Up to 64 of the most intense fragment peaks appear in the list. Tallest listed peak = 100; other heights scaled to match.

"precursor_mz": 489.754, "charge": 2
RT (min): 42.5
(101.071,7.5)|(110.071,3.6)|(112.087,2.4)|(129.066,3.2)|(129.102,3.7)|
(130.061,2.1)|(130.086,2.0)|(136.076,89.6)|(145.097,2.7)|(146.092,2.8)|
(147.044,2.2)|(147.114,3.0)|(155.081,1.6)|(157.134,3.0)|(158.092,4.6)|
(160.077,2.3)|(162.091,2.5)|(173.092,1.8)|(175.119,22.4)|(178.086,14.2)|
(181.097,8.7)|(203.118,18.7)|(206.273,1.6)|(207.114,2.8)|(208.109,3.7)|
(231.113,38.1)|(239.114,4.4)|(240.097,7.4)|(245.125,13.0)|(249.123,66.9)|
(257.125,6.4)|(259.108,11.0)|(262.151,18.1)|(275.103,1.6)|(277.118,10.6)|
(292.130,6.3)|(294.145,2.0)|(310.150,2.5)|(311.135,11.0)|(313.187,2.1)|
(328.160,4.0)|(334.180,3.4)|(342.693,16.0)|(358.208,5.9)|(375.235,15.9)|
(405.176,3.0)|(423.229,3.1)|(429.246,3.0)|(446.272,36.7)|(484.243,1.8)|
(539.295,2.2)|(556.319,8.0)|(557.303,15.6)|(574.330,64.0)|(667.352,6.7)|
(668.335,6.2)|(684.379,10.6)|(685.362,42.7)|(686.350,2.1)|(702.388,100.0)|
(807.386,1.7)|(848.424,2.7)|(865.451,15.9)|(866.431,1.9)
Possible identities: {"(+42.01)-AYQQALSR": "99%"}
Mods: acetylation on the N-terminus; Theoretical neutral mass: 977.4930 Da; Share of listed intensity explained: 77%; Bonds covered: 7 of 7; Protein: Perilipin-2 (PLIN2, Q99541); Position in protein: 231-238; Organism: Homo sapiens; Observed mass: 977.493 Da; Residues the ladder does not order: none
Peak identities:
(101.071,7.5) (Q immonium)|(110.071,3.6) (none)|(112.087,2.4) (R-NH3 immonium)|(129.066,3.2) (none)|(129.102,3.7) (none)|
(130.061,2.1) (none)|(130.086,2.0) (none)|(136.076,89.6) (Y immonium)|(145.097,2.7) (none)|(146.092,2.8) (none)|
(147.044,2.2) (none)|(147.114,3.0) (none)|(155.081,1.6) (none)|(157.134,3.0) (none)|(158.092,4.6) (y1-NH3+)|
(160.077,2.3) (none)|(162.091,2.5) (none)|(173.092,1.8) (none)|(175.119,22.4) (y1+)|(178.086,14.2) (none)|
(181.097,8.7) (none)|(203.118,18.7) (none)|(206.273,1.6) (none)|(207.114,2.8) (none)|(208.109,3.7) (none)|
(231.113,38.1) (none)|(239.114,4.4) (none)|(240.097,7.4) (none)|(245.125,13.0) (y2-NH3+)|(249.123,66.9) (a2+)|
(257.125,6.4) (int. QQ)|(259.108,11.0) (b2-H2O+)|(262.151,18.1) (y2+)|(275.103,1.6) (none)|(277.118,10.6) (b2+)|
(292.130,6.3) (int. YQ)|(294.145,2.0) (none)|(310.150,2.5) (none)|(311.135,11.0) (none)|(313.187,2.1) (int. QAL)|
(328.160,4.0) (int. QQA)|(334.180,3.4) (none)|(342.693,16.0) (y6-H2O++)|(358.208,5.9) (y3-NH3+)|(375.235,15.9) (y3+)|
(405.176,3.0) (b3+)|(423.229,3.1) (none)|(429.246,3.0) (y4-NH3+)|(446.272,36.7) (y4+)|(484.243,1.8) (none)|
(539.295,2.2) (none)|(556.319,8.0) (y5-H2O+)|(557.303,15.6) (y5-NH3+)|(574.330,64.0) (y5+)|(667.352,6.7) (none)|
(668.335,6.2) (none)|(684.379,10.6) (y6-H2O+)|(685.362,42.7) (y6-NH3+)|(686.350,2.1) (none)|(702.388,100.0) (y6+)|
(807.386,1.7) (none)|(848.424,2.7) (y7-NH3+)|(865.451,15.9) (y7+)|(866.431,1.9) (none)

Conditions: The sample material stems from Homo sapiens. The study builds a mass spectrometry based draft of the human proteome from many human tissues, body fluids and cell lines, with the aim of detecting as many proteins as possible, including 'missing proteins'. These runs appear to be the adopted collection in which each sample was split into about 24 fractions, each measured separately. enzyme=trypsin. The method of fragmentation was HCD.